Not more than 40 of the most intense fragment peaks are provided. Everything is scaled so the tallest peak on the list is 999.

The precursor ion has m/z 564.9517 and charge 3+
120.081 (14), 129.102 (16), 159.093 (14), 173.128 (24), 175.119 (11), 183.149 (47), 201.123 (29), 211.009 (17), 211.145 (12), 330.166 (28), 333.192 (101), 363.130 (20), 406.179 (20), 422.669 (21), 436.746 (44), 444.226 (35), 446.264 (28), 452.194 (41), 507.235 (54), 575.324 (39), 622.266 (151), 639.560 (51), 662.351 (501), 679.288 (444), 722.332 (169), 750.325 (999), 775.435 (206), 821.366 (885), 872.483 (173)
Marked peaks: 129.102 [y1-H2O] | 159.093 [imm(W)] | 173.128 [int. IS-CO] | 183.149 [int. PI-CO] | 201.123 [int. IS] | 211.145 [int. PI] | 330.166 [int. SLE] | 333.192 [y2] | 436.746 [y7++] | 444.226 [y3-H2O] | 507.235 [b4] | 575.324 [y4] | 622.266 [b5] | 662.351 [y5] | 679.288 [b6] | 722.332 [a7] | 750.325 [b7] | 775.435 [y6] | 821.366 [b8] | 872.483 [y7]
Likeliest peptide: C[+39.9949]LIHDGAAPISLEWK
Match probability: 70%
Neutral mass: 1691.833 Da

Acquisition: Taxonomy: Homo sapiens. Sample details: clinical group: ovarian cancer metastasis; extract: ECM enrichment, urea solubilization, trypsin digest. The peptides come from proteins digested with trypsin. The instrument was Q Exactive.